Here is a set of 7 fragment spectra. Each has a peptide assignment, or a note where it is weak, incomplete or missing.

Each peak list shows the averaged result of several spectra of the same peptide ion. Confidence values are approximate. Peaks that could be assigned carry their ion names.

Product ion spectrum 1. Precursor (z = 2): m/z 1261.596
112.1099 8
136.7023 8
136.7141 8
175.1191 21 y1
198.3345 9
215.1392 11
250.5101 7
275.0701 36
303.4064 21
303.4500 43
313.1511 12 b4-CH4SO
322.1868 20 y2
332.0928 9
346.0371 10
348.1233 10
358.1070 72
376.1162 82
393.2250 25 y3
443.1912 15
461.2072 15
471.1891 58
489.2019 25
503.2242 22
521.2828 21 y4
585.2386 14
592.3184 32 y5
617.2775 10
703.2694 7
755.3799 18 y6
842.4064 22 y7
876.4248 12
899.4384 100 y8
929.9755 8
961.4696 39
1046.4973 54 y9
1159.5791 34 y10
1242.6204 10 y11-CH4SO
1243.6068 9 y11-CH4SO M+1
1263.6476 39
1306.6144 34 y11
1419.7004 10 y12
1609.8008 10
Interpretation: AGM[+15.9949]TIN[+0.9840]PTNWLM[+15.9949]LFGSYAQAFR (weak, 55%); AGM[+15.9949]TINPTN[+0.9840]WLM[+15.9949]LFGSYAQAFR (weak, 45%)
Localization is not certain.

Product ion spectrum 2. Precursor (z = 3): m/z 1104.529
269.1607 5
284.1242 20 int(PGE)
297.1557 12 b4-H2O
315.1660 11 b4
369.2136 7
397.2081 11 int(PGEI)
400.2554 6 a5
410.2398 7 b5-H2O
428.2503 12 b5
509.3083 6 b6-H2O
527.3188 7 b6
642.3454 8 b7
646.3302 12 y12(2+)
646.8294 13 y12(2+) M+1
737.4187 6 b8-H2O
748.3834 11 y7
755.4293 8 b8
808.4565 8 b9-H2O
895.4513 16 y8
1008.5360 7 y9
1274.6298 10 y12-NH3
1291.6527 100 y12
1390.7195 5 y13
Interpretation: AGSVIVDLAAQN[+0.9840]GGNC[+57.0215]EYTVPGEIFTTENGVK (moderate, 75%); AGSVIVDLAAQNGGN[+0.9840]C[+57.0215]EYTVPGEIFTTENGVK (very weak, 15%)
Localization is not certain.
Protein: NAD(P) transhydrogenase subunit alpha (pntA, P07001); Protein positions: 277-308

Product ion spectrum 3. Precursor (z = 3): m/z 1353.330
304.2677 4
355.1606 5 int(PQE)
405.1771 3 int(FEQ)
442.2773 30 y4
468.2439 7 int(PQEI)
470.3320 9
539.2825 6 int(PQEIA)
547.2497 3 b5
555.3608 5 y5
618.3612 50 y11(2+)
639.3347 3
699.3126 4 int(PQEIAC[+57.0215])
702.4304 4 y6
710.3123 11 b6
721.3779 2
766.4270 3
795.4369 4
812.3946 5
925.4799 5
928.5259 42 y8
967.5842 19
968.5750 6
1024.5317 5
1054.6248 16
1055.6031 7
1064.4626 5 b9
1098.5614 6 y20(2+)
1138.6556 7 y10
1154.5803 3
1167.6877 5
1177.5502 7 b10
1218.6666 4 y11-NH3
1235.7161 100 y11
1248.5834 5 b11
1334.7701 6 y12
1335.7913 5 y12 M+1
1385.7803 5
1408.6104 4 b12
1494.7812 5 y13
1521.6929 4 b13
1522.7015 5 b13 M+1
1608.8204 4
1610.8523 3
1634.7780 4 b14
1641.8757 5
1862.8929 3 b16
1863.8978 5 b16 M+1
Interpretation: AAFEQYPQEIAC[+57.0215]IIVEPVAGN[+0.9840]M[+15.9949]N[+0.9840]C[+57.0215]VPPLPEFLPGLR (strong, 90%)
Modifications: carbamidomethylation on C12, deamidation on N21, oxidation on M22, deamidation on N23 and carbamidomethylation on C24; Formula: C183H281N43O55S3; Backbone bonds with an ion: 17 of 35; Protein: Glutamate-1-semialdehyde 2,1-aminomutase (hemL, P23893); Protein positions: 189-224; Order not fixed by the main ion series: A1-Q5, P7-E9, V15-E16, P17-N23, P27-L28, P29-E30, P33-R36

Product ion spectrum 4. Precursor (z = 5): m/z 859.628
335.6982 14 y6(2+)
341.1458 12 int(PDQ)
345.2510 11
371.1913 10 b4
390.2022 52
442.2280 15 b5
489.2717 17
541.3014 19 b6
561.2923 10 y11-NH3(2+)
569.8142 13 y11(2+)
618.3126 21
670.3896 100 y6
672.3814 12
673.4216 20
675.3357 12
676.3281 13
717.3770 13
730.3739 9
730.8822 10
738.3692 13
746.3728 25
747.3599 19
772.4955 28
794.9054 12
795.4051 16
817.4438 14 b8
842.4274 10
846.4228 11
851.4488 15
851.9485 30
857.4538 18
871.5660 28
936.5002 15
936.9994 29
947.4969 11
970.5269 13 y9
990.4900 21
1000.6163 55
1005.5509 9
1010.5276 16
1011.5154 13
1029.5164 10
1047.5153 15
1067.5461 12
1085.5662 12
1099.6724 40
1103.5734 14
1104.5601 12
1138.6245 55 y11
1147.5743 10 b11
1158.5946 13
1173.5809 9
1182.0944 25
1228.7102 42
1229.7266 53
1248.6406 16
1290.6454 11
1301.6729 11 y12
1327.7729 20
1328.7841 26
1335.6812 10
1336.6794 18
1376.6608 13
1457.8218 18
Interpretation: AGIEAVYLSGWQVAADANLAASMYPDQSLYPANSVPAVVER (weak, 60%)

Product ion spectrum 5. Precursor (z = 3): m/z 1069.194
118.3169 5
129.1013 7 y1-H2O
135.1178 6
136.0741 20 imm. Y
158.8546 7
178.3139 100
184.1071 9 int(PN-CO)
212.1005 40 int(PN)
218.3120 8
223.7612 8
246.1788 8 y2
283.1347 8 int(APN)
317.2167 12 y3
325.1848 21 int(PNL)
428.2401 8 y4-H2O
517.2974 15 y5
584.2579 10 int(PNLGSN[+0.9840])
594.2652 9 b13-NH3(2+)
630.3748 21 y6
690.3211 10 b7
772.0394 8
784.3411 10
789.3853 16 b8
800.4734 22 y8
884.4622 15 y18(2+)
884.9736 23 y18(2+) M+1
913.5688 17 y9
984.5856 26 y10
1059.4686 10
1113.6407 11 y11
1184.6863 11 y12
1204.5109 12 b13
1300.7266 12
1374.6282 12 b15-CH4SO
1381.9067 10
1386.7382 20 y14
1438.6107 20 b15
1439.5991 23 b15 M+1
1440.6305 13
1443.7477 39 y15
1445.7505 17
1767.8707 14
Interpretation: AKGM[+15.9949]NTAVGDEGGYAPNLGSN[+0.9840]AEALAVIAEAVK (strong, 90%)
Modifications: oxidation on M4 and deamidation on N21; Formula: C136H221N37O50S; Backbone bonds with an ion: 15 of 32; Protein: Enolase (eno, P0A6P9); Protein positions: 199-231; Order not fixed by the main ion series: A1-A7, G9-G13, Y14-A15, P16-L18, S20-N21, A26-V27, A29-E30, V32-K33

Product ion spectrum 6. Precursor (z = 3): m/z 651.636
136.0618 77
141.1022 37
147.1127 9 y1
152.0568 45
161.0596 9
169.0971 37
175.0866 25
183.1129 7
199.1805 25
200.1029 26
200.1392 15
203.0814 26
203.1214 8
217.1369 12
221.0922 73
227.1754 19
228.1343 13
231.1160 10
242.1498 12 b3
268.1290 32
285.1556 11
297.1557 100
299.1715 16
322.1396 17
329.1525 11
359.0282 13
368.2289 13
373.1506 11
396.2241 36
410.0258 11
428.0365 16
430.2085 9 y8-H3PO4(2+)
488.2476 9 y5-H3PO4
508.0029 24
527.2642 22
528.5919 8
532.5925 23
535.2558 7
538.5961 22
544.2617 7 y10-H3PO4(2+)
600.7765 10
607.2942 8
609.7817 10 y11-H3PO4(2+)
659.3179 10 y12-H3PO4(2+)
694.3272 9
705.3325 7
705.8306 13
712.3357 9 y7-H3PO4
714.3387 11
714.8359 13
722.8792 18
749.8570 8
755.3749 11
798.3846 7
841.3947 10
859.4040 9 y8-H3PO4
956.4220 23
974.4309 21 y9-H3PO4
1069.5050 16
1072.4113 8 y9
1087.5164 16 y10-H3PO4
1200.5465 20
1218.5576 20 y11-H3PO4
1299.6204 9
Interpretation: AGLPAQVMIDFSHANSS[+79.9663]K (weak, 45%); AGLPAQVMIDFSHANS[+79.9663]SK (very weak, 35%); AGLPAQVMIDFS[+79.9663]HANSSK (very weak, 5%)
Localization is not certain.
Protein: Phospho-2-dehydro-3-deoxyheptonate aldolase, Phe-sensitive (aroG, P0AB91); Protein positions: 256-273

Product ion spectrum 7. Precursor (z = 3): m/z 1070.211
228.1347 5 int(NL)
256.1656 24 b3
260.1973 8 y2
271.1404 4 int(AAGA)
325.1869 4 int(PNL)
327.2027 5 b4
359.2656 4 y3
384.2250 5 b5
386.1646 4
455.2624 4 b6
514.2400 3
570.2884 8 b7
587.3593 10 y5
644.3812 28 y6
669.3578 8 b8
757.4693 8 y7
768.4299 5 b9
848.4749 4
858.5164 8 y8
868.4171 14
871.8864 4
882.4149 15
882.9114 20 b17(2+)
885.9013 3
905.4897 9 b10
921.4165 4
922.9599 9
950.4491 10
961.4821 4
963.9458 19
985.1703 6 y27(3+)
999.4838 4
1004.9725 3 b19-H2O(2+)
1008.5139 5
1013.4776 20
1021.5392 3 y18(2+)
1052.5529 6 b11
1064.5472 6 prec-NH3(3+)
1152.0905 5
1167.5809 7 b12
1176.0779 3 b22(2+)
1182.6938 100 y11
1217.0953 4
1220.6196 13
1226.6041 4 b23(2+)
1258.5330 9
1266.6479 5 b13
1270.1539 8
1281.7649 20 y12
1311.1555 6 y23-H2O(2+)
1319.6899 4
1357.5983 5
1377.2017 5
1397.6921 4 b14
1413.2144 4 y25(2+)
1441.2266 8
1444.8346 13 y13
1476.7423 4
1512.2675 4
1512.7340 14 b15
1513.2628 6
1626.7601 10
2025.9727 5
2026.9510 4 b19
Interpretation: ALAAGADVVHFDVMDN[+0.9840]HYVPNLTIGPMVLK (very strong, 98%)
Modifications: deamidation on N16; Formula: C145H226N36O42S2; Backbone bonds with an ion: 22 of 29; Protein: Ribulose-phosphate 3-epimerase (rpe, P0AG07); Protein positions: 25-54; Order not fixed by the main ion series: A1-A3, N16-H17, P20-L22, P26-M27, L29-K30

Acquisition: Sample: Escherichia coli. MS2 fragmentation method: HCD.